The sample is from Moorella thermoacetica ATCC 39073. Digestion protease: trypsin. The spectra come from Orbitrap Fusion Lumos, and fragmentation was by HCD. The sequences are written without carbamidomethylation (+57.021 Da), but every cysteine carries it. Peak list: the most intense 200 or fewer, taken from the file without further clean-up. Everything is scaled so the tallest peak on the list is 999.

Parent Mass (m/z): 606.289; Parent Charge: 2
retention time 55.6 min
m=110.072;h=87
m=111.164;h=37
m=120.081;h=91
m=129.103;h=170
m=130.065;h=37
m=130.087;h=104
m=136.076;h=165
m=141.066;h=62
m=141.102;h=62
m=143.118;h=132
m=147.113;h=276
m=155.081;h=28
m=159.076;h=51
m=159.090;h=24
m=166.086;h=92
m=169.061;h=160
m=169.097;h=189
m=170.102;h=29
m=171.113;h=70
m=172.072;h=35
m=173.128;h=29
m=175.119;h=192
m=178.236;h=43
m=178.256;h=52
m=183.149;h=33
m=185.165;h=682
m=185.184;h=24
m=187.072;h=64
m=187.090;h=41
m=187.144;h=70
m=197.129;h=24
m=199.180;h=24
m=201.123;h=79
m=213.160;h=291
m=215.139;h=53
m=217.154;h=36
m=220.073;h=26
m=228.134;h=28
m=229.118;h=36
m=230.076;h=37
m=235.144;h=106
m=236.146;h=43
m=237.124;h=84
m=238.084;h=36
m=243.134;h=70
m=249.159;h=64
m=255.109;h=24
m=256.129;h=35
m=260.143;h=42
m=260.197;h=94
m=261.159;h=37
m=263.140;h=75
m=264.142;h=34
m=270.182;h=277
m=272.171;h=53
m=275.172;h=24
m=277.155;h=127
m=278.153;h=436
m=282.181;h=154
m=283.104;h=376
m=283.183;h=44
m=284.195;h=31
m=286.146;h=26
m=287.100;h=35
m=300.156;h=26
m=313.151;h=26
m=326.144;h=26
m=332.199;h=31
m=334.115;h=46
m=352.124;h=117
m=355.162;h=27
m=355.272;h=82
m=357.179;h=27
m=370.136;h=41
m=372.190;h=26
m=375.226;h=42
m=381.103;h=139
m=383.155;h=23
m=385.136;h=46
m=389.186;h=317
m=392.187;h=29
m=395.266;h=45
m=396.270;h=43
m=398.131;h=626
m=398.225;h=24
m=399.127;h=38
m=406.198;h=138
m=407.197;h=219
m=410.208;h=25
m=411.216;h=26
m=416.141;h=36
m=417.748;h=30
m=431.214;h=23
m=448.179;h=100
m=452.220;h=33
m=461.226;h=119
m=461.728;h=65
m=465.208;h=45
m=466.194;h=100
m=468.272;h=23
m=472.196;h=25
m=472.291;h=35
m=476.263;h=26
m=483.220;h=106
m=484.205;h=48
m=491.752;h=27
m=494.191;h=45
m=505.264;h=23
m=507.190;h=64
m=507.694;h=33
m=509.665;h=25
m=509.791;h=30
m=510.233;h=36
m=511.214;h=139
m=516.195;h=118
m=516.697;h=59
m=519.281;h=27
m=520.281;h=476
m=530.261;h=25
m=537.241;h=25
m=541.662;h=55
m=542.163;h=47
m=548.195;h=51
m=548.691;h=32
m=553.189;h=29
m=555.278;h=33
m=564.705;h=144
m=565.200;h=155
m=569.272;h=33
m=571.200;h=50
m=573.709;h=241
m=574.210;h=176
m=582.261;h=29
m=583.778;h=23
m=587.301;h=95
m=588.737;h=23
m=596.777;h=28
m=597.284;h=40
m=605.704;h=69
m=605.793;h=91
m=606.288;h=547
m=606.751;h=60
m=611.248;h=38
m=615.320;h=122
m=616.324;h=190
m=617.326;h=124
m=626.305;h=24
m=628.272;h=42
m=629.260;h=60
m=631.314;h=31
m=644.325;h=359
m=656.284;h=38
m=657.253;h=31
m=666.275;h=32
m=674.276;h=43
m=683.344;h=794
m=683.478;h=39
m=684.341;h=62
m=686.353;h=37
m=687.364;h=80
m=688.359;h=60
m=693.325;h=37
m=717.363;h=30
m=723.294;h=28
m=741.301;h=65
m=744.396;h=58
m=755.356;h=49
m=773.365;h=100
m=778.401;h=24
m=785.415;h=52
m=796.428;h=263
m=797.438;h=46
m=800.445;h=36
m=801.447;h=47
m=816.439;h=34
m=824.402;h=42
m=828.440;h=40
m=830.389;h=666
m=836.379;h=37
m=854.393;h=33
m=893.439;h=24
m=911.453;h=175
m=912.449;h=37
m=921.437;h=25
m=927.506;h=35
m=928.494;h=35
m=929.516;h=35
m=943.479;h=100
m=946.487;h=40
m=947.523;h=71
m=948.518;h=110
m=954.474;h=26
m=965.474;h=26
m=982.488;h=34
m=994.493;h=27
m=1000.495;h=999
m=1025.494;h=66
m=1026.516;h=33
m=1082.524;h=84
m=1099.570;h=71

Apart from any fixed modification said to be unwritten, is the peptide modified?
No modification to report.

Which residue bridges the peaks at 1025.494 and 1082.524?
Spacing 57.030 -> glycine (G), residue mass 57.021.

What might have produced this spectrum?
EGNDLYLEMK
Estimated probability: 0.90
Next best: none

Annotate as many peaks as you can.
683.34 is y5 | 398.13 is b4-18 | 606.29 is precursor^2+ | 520.28 is y4 | 278.15 is y2 | 283.10 is b3-18 | 389.19 is y3-18 | 147.11 is y1 | 796.43 is y6 | 407.20 is y3 | 911.45 is y7 | 129.10 is y1-18 | 136.08 is imm(Y) | 169.06 is b2-18 | 511.21 is b5-18 | 406.20 is internal-YLE | 130.09 is y1-17 | 1082.52 is y9 | 1025.49 is y8 | 187.07 is b2 | 684.34 is y5 isotope | 159.08 is a2 | 797.44 is y6 isotope | 674.28 is b6-18 | 260.14 is y2-18 | 597.28 is precursor-18^2+ | 912.45 is y7 isotope | 416.14 is b4 | 287.10 is internal-GND | 519.28 is internal-LYLE | 537.24 is internal-YLEM | 893.44 is y7-18 | 505.26 is internal-DLYL
Likely interfering peptide: LVGLGEGPDDLK [z=2] - 213.16 is b2 | 260.20 is y2 | 270.18 is b3 | 375.23 is y3 | 587.30 is y5 | 644.33 is y6 | 773.37 is y7 | 830.39 is y8 | 943.48 is y9 | 1000.50 is y10 | 1099.57 is y11